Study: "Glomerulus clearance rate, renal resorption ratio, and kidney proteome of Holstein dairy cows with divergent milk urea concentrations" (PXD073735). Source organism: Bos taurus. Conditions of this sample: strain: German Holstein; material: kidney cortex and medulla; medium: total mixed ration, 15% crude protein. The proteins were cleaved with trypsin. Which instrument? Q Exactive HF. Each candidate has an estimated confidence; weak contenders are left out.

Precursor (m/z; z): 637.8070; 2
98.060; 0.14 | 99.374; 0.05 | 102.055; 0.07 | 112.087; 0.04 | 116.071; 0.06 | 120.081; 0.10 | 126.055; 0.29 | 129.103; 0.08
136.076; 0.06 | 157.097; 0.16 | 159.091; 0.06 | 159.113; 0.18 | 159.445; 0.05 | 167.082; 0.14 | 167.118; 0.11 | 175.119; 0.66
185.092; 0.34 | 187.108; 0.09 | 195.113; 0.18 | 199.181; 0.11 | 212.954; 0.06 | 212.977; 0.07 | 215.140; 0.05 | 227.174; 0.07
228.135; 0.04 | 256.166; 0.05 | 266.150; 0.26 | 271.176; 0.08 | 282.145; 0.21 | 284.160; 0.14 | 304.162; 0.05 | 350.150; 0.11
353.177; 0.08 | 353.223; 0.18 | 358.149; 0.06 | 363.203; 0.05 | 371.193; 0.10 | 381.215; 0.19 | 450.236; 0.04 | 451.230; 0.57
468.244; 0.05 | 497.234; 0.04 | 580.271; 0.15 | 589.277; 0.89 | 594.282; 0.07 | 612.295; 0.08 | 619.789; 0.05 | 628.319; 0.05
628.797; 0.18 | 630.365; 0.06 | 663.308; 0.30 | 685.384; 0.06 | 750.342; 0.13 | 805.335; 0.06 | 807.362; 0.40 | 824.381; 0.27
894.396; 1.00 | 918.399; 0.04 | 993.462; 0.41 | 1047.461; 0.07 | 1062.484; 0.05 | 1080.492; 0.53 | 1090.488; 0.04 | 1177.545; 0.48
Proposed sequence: PPSVSGSPDFER
Chance of being right: 99%
Formula: C55H83N15O20 | Calculated monoisotopic mass: 1273.5939 Da | Precursor error: +4.4 ppm | Share of listed intensity explained: 80% | Backbone bonds with an ion: 10 of 11 | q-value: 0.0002 | Source protein: Microsomal glutathione S-transferase 2 (MGST2, Q2KJG4) | Position in protein: 37-48 | Organism: Bos taurus | Residues the ladder does not order: P8-D9
Peak annotations: 894.396 (y(8)), 589.277 (y(11)++), 175.119 (y(1)), 451.230 (y(3)), 1080.492 (y(10)), 1177.545 (y(11)), 993.462 (y(9)), 807.362 (y(7)), 185.092 (PS internal), 663.308 (y(5)), 824.381 (b(9)), 266.150 (PSV-H2O internal), 282.145 (b(3)), 381.215 (b(4)), 628.797 (p-H2O++), 159.113 (SV-CO internal), 195.113 (b(2)), 157.097 (PS-CO internal), 580.271 (y(11)-H2O++), 167.082 (PS-H2O internal), 284.160 (PSV internal), 750.342 (y(6)), 167.118 (a(2)), 120.081 (Imm-F), 371.193 (PSVS internal), 187.108 (SV internal), 612.295 (b(7)), 594.282 (b(7)-H2O), 102.055 (Imm-E), 304.162 (y(2)), 1062.484 (y(10)-H2O), 468.244 (b(5)), 363.203 (b(4)-H2O), 497.234 (y(9)++), 450.236 (b(5)-H2O), 112.087 (Imm-R-NH3)